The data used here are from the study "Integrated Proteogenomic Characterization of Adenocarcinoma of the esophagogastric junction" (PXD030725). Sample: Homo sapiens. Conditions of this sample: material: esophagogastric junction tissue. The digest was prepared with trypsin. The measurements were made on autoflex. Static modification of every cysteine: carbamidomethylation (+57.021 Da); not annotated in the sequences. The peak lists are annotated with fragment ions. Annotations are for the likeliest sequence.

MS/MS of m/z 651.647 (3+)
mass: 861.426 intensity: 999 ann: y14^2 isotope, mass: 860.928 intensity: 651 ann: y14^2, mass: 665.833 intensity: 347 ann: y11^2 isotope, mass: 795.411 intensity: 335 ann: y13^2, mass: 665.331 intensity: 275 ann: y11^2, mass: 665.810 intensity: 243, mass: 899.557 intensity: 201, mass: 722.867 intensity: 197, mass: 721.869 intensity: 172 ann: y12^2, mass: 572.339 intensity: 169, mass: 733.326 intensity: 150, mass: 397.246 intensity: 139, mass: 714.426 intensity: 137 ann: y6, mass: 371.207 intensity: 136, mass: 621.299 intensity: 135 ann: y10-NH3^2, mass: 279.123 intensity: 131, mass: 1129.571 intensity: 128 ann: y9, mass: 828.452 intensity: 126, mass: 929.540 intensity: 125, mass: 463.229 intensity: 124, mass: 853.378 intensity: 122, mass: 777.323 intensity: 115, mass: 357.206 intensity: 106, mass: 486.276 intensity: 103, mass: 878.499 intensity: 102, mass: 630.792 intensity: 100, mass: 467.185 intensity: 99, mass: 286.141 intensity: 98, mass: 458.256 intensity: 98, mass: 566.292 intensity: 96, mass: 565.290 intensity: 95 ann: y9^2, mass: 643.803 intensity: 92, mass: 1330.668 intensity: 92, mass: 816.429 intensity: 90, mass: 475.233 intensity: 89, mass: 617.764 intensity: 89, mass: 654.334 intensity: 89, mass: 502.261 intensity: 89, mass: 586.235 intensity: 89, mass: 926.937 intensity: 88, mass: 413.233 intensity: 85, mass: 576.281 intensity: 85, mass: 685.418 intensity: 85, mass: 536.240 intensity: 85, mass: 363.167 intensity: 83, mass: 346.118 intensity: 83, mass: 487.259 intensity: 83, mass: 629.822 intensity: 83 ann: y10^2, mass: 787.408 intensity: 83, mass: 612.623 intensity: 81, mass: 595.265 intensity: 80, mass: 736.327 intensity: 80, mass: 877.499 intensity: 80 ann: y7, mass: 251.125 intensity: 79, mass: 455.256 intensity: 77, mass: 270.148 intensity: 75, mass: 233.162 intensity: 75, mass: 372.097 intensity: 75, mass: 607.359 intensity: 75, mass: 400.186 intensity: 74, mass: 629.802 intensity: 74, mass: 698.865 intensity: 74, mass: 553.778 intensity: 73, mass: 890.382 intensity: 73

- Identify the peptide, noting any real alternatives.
  TMMFLAEHDYGLFHLK [0.99]

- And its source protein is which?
  Protein virilizer homolog (VIRMA, Q69YN4), residues 1350 to 1365.